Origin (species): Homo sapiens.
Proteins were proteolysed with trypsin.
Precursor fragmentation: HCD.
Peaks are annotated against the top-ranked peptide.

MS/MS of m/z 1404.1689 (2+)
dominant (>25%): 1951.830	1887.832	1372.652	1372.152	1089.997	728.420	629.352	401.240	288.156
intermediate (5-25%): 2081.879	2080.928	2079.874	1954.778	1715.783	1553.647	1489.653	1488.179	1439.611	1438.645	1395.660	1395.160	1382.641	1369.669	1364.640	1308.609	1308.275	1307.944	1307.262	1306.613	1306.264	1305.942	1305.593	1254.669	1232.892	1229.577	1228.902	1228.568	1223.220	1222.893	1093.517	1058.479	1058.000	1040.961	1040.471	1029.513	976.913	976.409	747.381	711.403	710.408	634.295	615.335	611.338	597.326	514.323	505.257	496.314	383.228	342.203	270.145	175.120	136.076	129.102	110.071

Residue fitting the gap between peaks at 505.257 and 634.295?
Gap 129.038: glutamate (E), residue mass 129.043.

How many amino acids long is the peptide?
A total of 24 residues.

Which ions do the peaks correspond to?
y1 +R 175.12, y4 +AC(cam)V 505.26, y5 +E 634.30, y6 +L 747.38, y9 +M(ox)AQ 1093.52, y12 +ETD 1438.65, y13 +D 1553.65, y16 +PWD 1951.83, y16^2+ 976.41, y17^2+ +K 1040.47, y18^2+ +V 1090.00, b3 +SSI 288.16, b4 +L 401.24, b5 +L 514.32, b6 +D 629.35, b7 +V 728.42, b11 1254.67, y9-CH4SO 1029.51, y13-CH4SO 1489.65, y16-CH4SO 1887.83, y18-CH4SO^2+ 1058.00, b3-H2O 270.15, b4-H2O 383.23, b5-H2O 496.31, b6-H2O 611.34, b7-H2O 710.41, b23-NH3^2+ 1308.61, p-H2O^2+ 1395.16, p-NH3^2+ 1395.66, internal LLD 342.20, y16^2+ isotope 976.91

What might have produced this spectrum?
1) SSILLDVKPWDDETDM(ox)AQLEAC(cam)VR | 0.99

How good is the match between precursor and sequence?
By calculation the m/z is 1404.1649, which means an error of +2.8 ppm.

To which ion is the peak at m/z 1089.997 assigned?
m/z: 1089.997 | Ion: y18^2+ | Description: the last 18 residues (VKPWDDETDMAQLEACVR), charge 2+

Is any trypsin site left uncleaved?
No missed cleavages.

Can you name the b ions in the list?
b3, b4, b5, b6, b7 and b11.